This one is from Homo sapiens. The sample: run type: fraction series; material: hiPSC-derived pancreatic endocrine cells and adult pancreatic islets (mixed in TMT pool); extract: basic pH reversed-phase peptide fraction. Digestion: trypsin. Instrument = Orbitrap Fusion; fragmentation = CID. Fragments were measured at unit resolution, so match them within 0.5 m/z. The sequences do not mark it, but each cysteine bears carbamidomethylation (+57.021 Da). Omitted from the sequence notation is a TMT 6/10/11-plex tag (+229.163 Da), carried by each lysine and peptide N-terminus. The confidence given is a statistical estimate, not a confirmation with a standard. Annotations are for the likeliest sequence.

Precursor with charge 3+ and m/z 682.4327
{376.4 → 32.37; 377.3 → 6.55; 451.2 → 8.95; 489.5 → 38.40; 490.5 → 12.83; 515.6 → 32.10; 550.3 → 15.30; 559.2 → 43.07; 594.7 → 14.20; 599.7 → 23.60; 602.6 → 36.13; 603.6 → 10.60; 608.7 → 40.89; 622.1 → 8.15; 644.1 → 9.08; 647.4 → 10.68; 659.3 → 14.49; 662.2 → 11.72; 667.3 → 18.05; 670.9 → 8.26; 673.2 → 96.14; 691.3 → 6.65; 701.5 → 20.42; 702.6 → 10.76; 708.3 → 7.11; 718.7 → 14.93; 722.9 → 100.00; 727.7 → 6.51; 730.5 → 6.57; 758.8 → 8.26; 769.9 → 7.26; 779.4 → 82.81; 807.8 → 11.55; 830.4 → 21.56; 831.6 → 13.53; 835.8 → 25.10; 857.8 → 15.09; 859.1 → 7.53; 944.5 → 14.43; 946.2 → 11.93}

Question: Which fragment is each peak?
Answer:
376.4: y1 +K
489.5: y2 +I
602.6: y3 +L
701.5: y4 +V
830.4: y5 +E
451.2: b4++
515.6: b5++ +E
559.2: b6++ +S
608.7: b7++ +V
673.2: b8++ +E
722.9: b9++ +V
779.4: b10++ +L
835.8: b11++ +I
599.7: b7-H2O++
769.9: b10-H2O++
377.3: y1 isotope
490.5: y2 isotope
603.6: y3 isotope
702.6: y4 isotope

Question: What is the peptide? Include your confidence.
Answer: KEALESVEVLIK (very high, 99%)

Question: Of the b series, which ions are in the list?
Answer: b4, b5, b6, b7, b8, b9, b10 and b11.

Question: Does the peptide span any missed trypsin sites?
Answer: 1, located after K1.